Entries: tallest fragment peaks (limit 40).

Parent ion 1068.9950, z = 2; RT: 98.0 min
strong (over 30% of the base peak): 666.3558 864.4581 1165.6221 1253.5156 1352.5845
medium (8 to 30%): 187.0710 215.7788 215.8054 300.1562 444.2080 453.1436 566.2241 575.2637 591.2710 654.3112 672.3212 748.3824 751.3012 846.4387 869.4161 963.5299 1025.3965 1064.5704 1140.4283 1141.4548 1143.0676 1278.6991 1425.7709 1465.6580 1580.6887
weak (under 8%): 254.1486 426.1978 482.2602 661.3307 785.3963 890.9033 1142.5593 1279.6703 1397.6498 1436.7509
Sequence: no reliable match
Neutral mass: 2135.975 Da

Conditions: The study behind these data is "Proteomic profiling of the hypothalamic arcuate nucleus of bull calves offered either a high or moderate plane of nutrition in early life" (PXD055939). The material is from Bos taurus. Protein digestion was performed with trypsin. Precursors were fragmented using HCD; instrument: Q Exactive HF.